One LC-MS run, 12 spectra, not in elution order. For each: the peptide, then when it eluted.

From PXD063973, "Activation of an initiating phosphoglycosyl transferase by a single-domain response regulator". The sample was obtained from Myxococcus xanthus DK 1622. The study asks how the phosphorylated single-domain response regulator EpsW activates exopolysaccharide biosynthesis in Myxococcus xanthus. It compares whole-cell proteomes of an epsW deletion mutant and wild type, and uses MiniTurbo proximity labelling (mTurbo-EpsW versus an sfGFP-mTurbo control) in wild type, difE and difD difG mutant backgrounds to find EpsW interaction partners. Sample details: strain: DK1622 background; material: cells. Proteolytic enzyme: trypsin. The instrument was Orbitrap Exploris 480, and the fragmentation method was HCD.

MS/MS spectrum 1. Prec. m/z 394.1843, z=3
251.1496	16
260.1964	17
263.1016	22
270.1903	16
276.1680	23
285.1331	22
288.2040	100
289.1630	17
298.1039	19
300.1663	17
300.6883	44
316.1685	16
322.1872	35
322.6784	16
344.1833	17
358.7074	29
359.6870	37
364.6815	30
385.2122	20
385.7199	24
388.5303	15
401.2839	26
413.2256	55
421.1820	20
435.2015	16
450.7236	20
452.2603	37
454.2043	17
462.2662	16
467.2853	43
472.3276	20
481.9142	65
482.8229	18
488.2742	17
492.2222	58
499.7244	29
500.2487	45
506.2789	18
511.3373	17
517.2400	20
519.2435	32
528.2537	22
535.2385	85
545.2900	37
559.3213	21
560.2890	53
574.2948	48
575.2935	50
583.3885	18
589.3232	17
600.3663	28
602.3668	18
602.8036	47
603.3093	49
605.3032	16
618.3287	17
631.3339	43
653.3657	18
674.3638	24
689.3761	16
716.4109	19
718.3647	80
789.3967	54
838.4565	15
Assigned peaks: y2+ +TR 276.17 | y3+ +H 413.23 | y4+ +F 560.29 | y5+ +A 631.33 | y5++ 316.17 | y6+ +S 718.36 | y6++ 359.69 | y7+ +A 789.40 | y9++ +DE 517.24 | b2+ +FD 263.10 | y8-H2O++ 450.72
Possible peptides:
1) FDEASAFHTR, very strong
RT (min): 15.7

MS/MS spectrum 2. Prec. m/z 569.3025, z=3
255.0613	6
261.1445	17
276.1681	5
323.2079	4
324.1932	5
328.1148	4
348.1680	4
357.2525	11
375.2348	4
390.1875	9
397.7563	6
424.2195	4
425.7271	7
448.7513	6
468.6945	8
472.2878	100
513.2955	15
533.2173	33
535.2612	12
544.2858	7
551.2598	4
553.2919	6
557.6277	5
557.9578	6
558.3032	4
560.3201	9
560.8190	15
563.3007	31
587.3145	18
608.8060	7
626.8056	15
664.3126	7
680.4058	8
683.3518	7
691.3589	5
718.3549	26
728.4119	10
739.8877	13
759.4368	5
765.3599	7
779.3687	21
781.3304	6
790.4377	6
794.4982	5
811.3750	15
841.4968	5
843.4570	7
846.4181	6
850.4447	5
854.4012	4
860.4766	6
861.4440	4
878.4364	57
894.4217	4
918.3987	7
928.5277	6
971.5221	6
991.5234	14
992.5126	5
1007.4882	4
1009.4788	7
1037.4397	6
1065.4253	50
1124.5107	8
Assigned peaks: y2+ +TR 276.17 | y3+ +V 375.23 | y4+ +P 472.29 | y5+ +D 587.31 | y6+ +M 718.35 | y7+ +Q 846.42 | y8+ +Y 1009.48 | y9+ +D 1124.51 | y10++ +K 626.81 | y11++ +L 683.35 | y12++ +L 739.89 | b7+ 860.48 | b3-H2O+ 323.21 | b3-NH3+ 324.19 | b6-NH3+ 680.41 | b7-NH3+ 843.46 | b8-NH3+ 971.52 | b10-H2O++ 608.81 | p-H2O+++ 563.30
Possible peptides:
1) QVLLKDYQMDPVTR, very strong
RT (min): 22.5

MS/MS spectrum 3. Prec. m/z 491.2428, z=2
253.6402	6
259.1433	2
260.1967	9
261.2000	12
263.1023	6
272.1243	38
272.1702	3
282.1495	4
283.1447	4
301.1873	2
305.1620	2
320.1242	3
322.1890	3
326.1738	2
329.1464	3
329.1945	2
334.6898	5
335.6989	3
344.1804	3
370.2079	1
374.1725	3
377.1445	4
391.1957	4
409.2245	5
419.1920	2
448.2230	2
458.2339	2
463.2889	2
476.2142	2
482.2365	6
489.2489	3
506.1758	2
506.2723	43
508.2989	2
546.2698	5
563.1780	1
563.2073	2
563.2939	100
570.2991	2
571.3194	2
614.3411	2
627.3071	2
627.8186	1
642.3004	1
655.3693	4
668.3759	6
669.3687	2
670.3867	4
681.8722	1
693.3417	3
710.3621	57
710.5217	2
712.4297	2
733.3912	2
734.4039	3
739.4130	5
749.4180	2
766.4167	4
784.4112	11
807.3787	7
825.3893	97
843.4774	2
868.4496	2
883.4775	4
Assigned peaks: y2+ +FR 322.19 | y4+ +PS 506.27 | y4++ 253.64 | y5+ +G 563.29 | y5++ 282.15 | y6+ +F 710.36 | y7+ +D 825.39 | b3+ +GVD 272.12 | b4+ +F 419.19 | b5+ +G 476.21 | y2-NH3+ 305.16 | y4-NH3+ 489.25 | y5-NH3+ 546.27 | y6-NH3+ 693.34 | a4+ 391.20 | p-H2O++ 482.24 | int(DF) 263.10 | int(DFG) 320.12
Possible peptides:
1) GVDFGPSFR, very strong
RT (min): 23.3

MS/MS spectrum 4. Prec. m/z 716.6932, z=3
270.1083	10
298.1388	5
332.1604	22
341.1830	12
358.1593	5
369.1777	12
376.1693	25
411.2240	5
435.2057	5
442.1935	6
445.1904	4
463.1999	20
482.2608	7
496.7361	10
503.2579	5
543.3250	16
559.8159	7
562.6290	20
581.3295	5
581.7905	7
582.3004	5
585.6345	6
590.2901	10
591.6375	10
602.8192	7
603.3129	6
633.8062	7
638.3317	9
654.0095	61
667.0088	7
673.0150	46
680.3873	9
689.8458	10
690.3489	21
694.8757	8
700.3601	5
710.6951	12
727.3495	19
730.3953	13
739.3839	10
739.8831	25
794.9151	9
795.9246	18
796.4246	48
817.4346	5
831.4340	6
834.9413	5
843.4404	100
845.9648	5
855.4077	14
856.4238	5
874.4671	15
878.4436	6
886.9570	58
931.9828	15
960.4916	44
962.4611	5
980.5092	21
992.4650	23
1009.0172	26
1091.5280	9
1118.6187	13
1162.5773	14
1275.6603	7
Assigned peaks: y5+ 503.26 | y6+ +S 590.29 | y7+ +H 727.35 | y8+ +Q 855.41 | y9+ +H 992.47 | y9++ 496.74 | y10+ +V 1091.53 | y11+ +A 1162.58 | y11++ 581.79 | y12+ +L 1275.66 | y12++ 638.33 | y13++ +L 694.88 | y14++ +A 730.40 | y15++ +E 794.92 | y16++ +P 843.44 | y17++ +S 886.96 | y17+++ 591.64 | y18++ +F 960.49 | y19++ +P 1009.02 | y19+++ 673.02 | b3+ +MPF 376.17 | b4+ +S 463.20 | y17-NH3++ 878.44 | b3-H2O+ 358.16 | b4-H2O+ 445.19 | a4+ 435.21 | p-H2O+++ 710.70 | int(PEA) 298.14 | int(PFS) 332.16 | int(PEAL) 411.22
Possible peptides:
1) MPFSPEALLAVHQHSSGSPR, very strong
RT (min): 27.6

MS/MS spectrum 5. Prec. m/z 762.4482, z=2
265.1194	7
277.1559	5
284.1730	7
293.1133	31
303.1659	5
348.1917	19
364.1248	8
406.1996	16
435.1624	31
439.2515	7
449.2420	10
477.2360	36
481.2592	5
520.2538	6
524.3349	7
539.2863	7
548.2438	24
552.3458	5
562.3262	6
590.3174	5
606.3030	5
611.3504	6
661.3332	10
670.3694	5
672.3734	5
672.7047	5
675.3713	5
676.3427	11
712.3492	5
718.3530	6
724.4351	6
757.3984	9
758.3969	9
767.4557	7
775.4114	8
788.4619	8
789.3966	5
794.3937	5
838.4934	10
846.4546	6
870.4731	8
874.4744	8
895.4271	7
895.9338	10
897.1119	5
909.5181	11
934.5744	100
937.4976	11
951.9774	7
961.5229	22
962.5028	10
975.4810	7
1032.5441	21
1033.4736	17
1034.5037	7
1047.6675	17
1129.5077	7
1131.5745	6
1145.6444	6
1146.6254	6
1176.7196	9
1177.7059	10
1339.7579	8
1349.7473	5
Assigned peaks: y2+ +HK 284.17 | y5+ +DLV 611.35 | y6+ +L 724.44 | y8+ +PL 934.57 | y9+ +L 1047.67 | y9++ 524.33 | y10+ +E 1176.72 | y11+ +Y 1339.76 | b3+ +ALY 348.19 | b4+ +E 477.24 | b5+ +L 590.32 | a4+ 449.24 | a5+ 562.33 | int(LYE) 406.20
Possible peptides:
1) ALYELPLLDLVHK, very strong
RT (min): 37.9

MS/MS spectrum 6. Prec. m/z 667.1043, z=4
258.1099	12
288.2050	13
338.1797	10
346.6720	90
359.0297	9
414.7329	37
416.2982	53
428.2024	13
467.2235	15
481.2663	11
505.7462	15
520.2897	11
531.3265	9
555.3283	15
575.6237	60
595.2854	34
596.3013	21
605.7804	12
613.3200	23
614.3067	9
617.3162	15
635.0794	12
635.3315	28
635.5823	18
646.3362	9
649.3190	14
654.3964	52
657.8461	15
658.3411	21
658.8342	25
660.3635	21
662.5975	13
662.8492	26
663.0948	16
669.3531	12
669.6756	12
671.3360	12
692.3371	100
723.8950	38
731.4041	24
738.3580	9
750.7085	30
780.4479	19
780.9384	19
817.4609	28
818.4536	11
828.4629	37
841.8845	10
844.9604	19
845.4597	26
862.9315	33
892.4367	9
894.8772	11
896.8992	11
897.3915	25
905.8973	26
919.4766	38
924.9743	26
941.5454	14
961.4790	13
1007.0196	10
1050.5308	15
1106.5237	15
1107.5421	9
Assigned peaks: y3+ +IRK 416.30 | y4+ +D 531.33 | y5+ +E 660.36 | y6+ +A 731.40 | y7+ +P 828.46 | y7++ 414.73 | y8+ +L 941.55 | y12++ 723.90 | y13++ +I 780.45 | y14++ +E 844.96 | y15++ +C[+57.0215] 924.97 | y16+++ +Y 671.34 | b5+ 555.33 | b6+ +V 654.40 | b7+ +Y 817.46 | b9+ +C[+57.0215]E 1106.52 | b14++ 862.93 | b14+++ 575.62 | b15++ +L 919.48 | b15+++ 613.32 | b17+++ +PA 669.35 | b19+++ +ED 750.71 | p-H2O++++ 662.60 | p-NH3++++ 662.85 | p-NH3++++ isotope 663.09 | y14++ isotope 845.46
Possible peptides:
1) VRELGVYC[+57.0215]EIHRPDLPAEDIRK, very strong
RT (min): 20.7

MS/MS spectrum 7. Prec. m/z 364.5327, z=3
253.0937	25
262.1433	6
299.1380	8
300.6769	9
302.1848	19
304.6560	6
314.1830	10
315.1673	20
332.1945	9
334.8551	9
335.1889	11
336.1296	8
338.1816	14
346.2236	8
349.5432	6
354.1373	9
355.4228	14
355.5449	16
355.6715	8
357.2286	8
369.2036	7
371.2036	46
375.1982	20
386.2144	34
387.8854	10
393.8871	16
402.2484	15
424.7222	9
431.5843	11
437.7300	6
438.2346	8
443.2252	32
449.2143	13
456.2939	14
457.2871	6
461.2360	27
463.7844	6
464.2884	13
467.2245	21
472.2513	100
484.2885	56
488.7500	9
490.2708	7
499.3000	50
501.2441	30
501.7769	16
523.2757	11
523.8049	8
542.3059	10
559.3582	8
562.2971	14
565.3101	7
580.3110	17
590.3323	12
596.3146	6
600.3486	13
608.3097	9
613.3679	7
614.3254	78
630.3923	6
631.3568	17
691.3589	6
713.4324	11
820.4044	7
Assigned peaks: y3+ +QGK 332.19 | y4+ +E 461.24 | y5+ +F 608.31 | y5++ 304.66 | b3+ +VRD 371.20 | b4+ +L 484.29 | b5+ +F 631.36 | y3-H2O+ 314.18 | y3-NH3+ 315.17 | y4-H2O+ 443.23 | b5-NH3+ 614.33 | a4+ 456.29
Possible peptides:
1) VRDLFEQGK, very strong
RT (min): 15.5

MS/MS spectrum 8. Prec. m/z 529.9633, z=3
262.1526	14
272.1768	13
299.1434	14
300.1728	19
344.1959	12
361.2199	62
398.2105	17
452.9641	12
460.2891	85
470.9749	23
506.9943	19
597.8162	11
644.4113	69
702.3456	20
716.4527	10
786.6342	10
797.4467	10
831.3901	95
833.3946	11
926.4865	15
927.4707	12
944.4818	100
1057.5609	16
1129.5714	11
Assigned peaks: y2+ +SR 262.15 | y3+ +V 361.22 | y4+ +V 460.29 | y6+ +LA 644.41 | b6+ 702.35 | b7+ +E 831.39 | b8+ +L 944.48 | b9+ +L 1057.56 | y3-NH3+ 344.20
Possible peptides:
1) KPFDVDELLAVVSR, very strong
RT (min): 37.0

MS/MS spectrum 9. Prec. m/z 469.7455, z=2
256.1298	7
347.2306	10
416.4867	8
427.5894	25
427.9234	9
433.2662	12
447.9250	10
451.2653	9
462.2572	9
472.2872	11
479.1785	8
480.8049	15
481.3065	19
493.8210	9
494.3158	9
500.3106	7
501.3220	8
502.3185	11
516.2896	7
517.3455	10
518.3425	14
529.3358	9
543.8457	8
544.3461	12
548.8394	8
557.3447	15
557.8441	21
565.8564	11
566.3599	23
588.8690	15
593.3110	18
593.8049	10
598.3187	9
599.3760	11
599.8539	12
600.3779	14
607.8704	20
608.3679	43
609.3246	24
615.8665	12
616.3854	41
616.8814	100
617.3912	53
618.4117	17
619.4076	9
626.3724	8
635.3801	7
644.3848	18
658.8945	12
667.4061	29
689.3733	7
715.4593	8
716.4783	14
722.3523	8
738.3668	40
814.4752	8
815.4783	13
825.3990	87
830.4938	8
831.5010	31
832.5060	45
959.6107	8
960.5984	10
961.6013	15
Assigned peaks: y3+ +VTK 347.23 | y4+ +D 462.26 | y5+ +F 609.32 | y6+ +E 738.37 | y7+ +S 825.40
Possible peptides:
1) LSEFDVTK, very strong
RT (min): 18.2

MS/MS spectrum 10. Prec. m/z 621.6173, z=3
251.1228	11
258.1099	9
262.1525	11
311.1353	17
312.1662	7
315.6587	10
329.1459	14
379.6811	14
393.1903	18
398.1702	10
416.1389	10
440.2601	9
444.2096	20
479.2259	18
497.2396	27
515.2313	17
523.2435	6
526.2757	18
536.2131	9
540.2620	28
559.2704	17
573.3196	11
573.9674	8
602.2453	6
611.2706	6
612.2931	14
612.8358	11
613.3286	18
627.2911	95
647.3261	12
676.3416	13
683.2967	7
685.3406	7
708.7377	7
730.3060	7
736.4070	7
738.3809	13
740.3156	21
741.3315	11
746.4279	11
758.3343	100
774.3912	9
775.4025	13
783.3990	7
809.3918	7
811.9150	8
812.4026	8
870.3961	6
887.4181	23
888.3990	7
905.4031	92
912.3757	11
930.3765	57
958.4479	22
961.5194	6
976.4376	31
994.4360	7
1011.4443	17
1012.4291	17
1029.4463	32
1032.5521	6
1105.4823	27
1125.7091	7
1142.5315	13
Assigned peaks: y2+ +SR 262.15 | y3+ +M 393.19 | y4+ +F 540.26 | y5+ +S 627.29 | y6+ +M 758.33 | y7+ +F 905.40 | y8+ +A 976.44 | y9+ +E 1105.48 | b5+ 559.27 | b8+ +AQE 887.42 | b9+ +A 958.45 | y6-H2O+ 740.32 | b6-H2O+ 612.29 | b7-NH3+ 741.33 | b8-NH3+ 870.40 | int(QE) 258.11 | int(EAQ-H2O) 311.14 | int(EAQ) 329.15
Possible peptides:
1) LQSTEAQEAFMSFMSR, very strong
RT (min): 34.6

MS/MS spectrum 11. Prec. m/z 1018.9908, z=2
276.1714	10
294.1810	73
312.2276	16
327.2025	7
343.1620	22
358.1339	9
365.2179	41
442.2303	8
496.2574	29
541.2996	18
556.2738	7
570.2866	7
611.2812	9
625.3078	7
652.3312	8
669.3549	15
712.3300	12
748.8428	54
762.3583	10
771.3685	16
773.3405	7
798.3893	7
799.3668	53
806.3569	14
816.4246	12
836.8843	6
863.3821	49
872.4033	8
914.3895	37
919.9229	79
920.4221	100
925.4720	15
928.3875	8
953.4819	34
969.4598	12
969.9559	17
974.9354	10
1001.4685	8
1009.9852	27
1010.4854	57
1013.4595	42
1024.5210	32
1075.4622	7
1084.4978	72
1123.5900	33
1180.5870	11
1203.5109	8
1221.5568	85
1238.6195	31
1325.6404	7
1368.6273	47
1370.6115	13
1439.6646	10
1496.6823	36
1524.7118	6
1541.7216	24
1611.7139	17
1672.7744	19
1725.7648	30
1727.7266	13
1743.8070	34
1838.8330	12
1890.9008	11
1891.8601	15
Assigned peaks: y2+ +FK 294.18 | y3+ +A 365.22 | y4+ +M 496.26 | y5+ +E 625.31 | y6+ +S 712.33 | y7+ +S 799.37 | y8+ +D 914.39 | y9+ +V 1013.46 | y10+ +A 1084.50 | y11+ +H 1221.56 | y11++ 611.28 | y12+ +F 1368.63 | y13+ +A 1439.66 | y14+ +G 1496.68 | y14++ 748.84 | y15+ +D 1611.71 | y15++ 806.36 | y16+ +N 1725.76 | y16++ 863.38 | y17+ +I 1838.83 | y17++ 919.92 | y18++ +V 969.46 | b3+ +VVI 312.23 | b5+ +ND 541.30 | b7+ +GA 669.35 | b8+ +F 816.42 | b9+ +H 953.48 | b10+ +A 1024.52 | b11+ +V 1123.59 | b12+ +D 1238.62 | b13+ +S 1325.64 | b15+ +SE 1541.72 | b15++ 771.37 | b16+ +M 1672.77 | b16++ 836.88 | b17+ +A 1743.81 | b17++ 872.40 | y2-H2O+ 276.17 | b7-NH3+ 652.33 | b15-NH3+ 1524.71 | b15-H2O++ 762.36 | p-H2O++ 1009.99 | p-NH3++ 1010.49 | int(VIN) 327.20 | int(IND) 343.16 | int(NDGA) 358.13 | int(VIND) 442.23 | y17++ isotope 920.42 | y18++ isotope 969.96
Possible peptides:
1) VVINDGAFHAVDSSEMAFK, very strong
RT (min): 26.6

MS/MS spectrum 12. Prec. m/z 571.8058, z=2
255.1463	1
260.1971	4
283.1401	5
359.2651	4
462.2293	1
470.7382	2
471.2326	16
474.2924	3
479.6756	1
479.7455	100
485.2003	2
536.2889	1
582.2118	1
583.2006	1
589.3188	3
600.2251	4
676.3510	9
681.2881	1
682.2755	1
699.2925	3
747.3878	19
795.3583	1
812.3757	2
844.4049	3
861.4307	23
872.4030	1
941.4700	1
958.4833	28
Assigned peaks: y2+ +LK 260.20 | y3+ +V 359.27 | y4+ +D 474.29 | y5+ +D 589.32 | y6+ +S 676.35 | y7+ +A 747.39 | y8+ +N 861.43 | y9+ +P 958.48 | y9++ 479.75 | y10++ +L 536.29 | y8-NH3+ 844.40 | y9-H2O++ 470.74 | y9-NH3++ 471.23 | int(PNA) 283.14 | int(PNASD) 485.20 | int(PNASDD) 600.23
Possible peptides:
1) ALPNASDDVLK, very strong
RT (min): 19.6